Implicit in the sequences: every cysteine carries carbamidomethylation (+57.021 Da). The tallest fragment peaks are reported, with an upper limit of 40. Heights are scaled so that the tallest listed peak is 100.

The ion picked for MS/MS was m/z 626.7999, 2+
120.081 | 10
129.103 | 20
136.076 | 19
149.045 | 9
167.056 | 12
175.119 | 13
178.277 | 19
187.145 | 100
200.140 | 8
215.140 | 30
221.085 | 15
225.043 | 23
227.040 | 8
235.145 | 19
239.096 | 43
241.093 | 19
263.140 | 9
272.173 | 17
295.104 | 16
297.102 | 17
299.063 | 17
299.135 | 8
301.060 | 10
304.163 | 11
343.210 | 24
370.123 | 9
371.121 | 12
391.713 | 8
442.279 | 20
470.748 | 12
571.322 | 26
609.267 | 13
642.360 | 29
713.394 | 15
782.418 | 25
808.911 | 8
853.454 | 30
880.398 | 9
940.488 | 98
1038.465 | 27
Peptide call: TLSAS(+79.97)AAEVAPR
Posterior probability: 99%
Theoretical neutral mass: 1251.5860 Da
Matched intensity: 58%
Fragment ions: 175.12 [y1], 272.17 [y2], 343.21 [y3], 442.28 [y4], 571.32 [y5], 642.36 [y6], 713.39 [y7], 880.40 [y8], 1038.47 [y10], 215.14 [b2], 782.42 [y8-H3PO4], 391.71 [y8-H3PO4++], 853.45 [y9-H3PO4], 940.49 [y10-H3PO4], 470.75 [y10-H3PO4++], 187.15 [a2]

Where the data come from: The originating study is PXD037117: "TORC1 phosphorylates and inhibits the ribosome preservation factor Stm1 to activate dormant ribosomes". Organisms in this study: Saccharomyces cerevisiae and Homo sapiens. Recorded for this sample: extract: phosphopeptides (Fe(III)-IMAC enrichment). These spectra were measured on Orbitrap Fusion Lumos.